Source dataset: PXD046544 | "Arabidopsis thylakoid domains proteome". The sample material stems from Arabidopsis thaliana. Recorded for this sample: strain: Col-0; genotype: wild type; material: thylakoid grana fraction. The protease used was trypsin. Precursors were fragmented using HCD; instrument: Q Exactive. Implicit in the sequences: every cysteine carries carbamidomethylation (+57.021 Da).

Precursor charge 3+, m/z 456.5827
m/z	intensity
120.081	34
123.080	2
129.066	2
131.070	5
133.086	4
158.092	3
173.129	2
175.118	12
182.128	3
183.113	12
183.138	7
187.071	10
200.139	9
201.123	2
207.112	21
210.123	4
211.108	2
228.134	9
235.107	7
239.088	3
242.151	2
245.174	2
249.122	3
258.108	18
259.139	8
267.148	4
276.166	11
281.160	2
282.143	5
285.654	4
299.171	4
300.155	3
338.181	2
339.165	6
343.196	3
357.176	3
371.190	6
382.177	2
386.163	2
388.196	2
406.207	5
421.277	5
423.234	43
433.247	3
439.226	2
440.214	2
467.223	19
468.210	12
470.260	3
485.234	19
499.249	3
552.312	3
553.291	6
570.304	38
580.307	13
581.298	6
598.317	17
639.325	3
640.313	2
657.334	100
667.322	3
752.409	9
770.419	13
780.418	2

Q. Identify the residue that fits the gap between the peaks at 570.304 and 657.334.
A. Gap 87.030: serine (S), residue mass 87.032.

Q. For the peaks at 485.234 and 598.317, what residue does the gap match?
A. A residue mass of 113.084, that of leucine or isoleucine (L/I), matches the observed gap of 113.083.

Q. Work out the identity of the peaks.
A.
| m/z | ion |
|---|---|
| 175.12 | y1 +R |
| 276.17 | y2 +T |
| 423.23 | y3 +F |
| 570.30 | y4 +F |
| 285.65 | y4 2+ |
| 657.33 | y5 +S |
| 770.42 | y6 +L |
| 228.13 | b2 +QV |
| 299.17 | b3 +A |
| 485.23 | b5 +GE |
| 598.32 | b6 +I |
| 158.09 | y1-NH3 |
| 259.14 | y2-NH3 |
| 406.21 | y3-NH3 |
| 639.33 | y5-H2O |
| 640.31 | y5-NH3 |
| 752.41 | y6-H2O |
| 433.25 | y7-H2O 2+ |
| 210.12 | b2-H2O |
| 211.11 | b2-NH3 |
| 281.16 | b3-H2O |
| 282.14 | b3-NH3 |
| 338.18 | b4-H2O |
| 339.17 | b4-NH3 |
| 467.22 | b5-H2O |
| 468.21 | b5-NH3 |
| 580.31 | b6-H2O |
| 780.42 | b8-H2O |
| 200.14 | a2 |
| 129.07 | int. AG |
| 173.13 | int. LS-CO |
| 183.11 | int. LS-H2O |
| 187.07 | int. GE |
| 201.12 | int. LS |
| 207.11 | int. SF-CO |
| 235.11 | int. SF |
| 249.12 | int. FT |
| 258.11 | int. AGE |
| 300.16 | int. GEI |
| 357.18 | int. VAGE |
| 371.19 | int. AGEI |
| 382.18 | int. SFF |
| 120.08 | imm F |

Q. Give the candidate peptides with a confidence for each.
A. QVAGEILSFFTR
Confidence: 99%

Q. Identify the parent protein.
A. Protein COFACTOR ASSEMBLY OF COMPLEX C SUBUNIT B CCB1, chloroplastic (CCB1, Q9LSE4), residues 129 to 140; the same sequence is also encoded elsewhere (other genes: 2).